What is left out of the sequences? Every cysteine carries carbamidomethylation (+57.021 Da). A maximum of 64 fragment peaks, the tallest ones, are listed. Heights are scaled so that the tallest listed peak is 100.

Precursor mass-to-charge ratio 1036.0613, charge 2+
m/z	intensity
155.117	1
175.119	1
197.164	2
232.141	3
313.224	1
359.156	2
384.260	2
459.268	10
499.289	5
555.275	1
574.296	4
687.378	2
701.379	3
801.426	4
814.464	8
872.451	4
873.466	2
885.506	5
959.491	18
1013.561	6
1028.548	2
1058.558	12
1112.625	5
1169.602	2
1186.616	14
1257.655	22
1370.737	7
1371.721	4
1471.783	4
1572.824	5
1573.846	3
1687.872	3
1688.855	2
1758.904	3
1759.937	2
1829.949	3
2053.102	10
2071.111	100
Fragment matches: 2071.111 precursor, 1257.655 y12, 959.491 y9, 1186.616 y11, 1058.558 y10, 459.268 y4, 814.464 b8, 1370.737 y13, 1013.561 b10, 885.506 b9, 499.289 b5, 1572.824 y15, 1112.625 b11, 1471.783 y14, 574.296 y5, 872.451 y8, 801.426 y7, 232.141 y2, 1687.872 y16, 701.379 b7, 1829.949 y18, 1758.904 y17, 1169.602 y11-NH3, 687.378 y6, 359.156 int(AADT), 384.260 b4, 175.119 y1, 313.224 b3
Putative peptide: KIAADTTLAQVSANIDQVGR
Posterior probability: 0.99
Mods: none; Mass error: +0.5 ppm; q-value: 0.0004; Observed mass: 2070.108 Da; Order taken from the database: K1-I2, Q17-V18

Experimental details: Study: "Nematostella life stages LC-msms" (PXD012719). Species: Nematostella vectensis. Digest: trypsin. Mass spectrometer used: Q Exactive. Note that fragments of known charge are reported as if singly charged.